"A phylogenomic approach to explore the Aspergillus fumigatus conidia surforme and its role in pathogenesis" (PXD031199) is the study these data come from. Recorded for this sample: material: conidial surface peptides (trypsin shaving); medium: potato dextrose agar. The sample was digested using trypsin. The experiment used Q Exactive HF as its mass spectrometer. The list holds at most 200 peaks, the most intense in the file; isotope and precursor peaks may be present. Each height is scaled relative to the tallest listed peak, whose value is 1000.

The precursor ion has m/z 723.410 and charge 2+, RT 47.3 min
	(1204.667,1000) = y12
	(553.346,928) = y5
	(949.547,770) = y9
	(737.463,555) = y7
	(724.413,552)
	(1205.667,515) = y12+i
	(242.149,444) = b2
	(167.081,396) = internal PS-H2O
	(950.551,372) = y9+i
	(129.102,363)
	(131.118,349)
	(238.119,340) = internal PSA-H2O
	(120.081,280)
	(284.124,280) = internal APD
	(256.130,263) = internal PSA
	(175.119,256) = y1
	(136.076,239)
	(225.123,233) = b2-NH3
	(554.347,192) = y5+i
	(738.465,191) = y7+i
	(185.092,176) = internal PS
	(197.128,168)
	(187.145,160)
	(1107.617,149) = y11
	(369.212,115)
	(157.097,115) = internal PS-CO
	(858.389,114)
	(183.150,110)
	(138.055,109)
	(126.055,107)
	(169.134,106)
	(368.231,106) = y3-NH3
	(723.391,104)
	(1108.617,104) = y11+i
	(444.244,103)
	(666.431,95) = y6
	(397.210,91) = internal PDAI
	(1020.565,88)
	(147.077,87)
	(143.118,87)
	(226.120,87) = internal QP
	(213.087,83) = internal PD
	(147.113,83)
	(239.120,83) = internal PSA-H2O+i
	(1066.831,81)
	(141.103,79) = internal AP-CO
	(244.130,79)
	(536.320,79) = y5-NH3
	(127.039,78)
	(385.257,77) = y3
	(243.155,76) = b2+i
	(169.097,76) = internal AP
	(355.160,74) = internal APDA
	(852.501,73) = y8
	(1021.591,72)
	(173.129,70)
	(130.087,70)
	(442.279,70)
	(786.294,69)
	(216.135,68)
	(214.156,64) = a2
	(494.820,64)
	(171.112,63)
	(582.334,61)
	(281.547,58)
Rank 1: IQPSAPDAIPAPIR [99%]
Bonds covered: 9 of 13
Cleavage: one end was not made by the enzyme